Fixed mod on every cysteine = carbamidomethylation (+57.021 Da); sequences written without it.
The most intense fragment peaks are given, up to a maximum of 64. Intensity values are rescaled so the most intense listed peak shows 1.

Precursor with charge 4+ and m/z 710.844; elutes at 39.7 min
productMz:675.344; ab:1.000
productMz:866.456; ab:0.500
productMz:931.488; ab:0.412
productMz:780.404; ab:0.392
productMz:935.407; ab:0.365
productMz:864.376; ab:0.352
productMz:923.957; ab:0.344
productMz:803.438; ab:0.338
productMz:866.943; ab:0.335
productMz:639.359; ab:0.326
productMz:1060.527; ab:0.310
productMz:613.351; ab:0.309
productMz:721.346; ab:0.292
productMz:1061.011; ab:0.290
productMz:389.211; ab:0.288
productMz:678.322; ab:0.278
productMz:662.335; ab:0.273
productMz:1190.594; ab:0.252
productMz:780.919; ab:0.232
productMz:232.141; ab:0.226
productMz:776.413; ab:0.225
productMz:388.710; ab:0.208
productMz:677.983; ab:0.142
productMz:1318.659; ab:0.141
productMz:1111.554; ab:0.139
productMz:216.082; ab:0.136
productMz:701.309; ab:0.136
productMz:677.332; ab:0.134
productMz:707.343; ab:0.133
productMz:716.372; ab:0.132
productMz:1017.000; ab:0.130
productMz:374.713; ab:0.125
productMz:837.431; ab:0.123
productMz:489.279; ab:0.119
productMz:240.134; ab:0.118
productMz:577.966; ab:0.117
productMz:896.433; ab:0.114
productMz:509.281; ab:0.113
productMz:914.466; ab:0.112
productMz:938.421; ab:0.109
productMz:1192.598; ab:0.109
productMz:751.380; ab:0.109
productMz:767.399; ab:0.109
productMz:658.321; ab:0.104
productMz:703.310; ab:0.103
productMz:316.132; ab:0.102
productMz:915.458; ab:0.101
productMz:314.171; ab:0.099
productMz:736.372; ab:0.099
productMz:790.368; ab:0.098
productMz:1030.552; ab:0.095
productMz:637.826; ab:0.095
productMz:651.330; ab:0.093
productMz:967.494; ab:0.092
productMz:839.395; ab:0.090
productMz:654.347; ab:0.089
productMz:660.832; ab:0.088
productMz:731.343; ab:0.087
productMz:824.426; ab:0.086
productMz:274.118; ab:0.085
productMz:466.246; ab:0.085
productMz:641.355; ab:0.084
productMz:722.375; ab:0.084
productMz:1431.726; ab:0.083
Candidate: KCMTTVSWDGDKLQCVQKGEKEGR, very strong, 99%
Modified residues: only the fixed ones; Molecular formula: C117H194N36O40S3; Calculated mass: 2839.3415 Da; Share of listed intensity explained: 46%; Backbone bonds with an ion: 13 of 23; Protein's organism: Homo sapiens; Stretches of unproven order: K1-V6, G10-K12, G19-E20, K21-E22, G23-R24
Fragment annotation: 232.141 = y2 | 274.118 = int SW | 466.246 = y8++ | 489.279 = y4 | 577.966 = y15+++ | 651.330 = y11-NH3++ | 658.321 = y6-NH3 | 675.344 = y6 | 678.322 = y17+++ | 707.343 = y18+++ | 716.372 = y12++ | 721.346 = b6 | 790.368 = b7-H2O | 803.438 = y7 | 866.456 = y15++ | 914.466 = y8-NH3 | 915.458 = y16-NH3++ | 923.957 = y16++ | 931.488 = y8 | 1017.000 = y17++ | 1030.552 = y9 | 1060.527 = y18++ | 1190.594 = y10 | 1318.659 = y11 | 1431.726 = y12

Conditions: The origin of the sample is Homo sapiens. The sample: material: cultured colon cancer cells; method: Q Exactive LC-MS/MS. For digestion, trypsin was used. Dissociation method: HCD.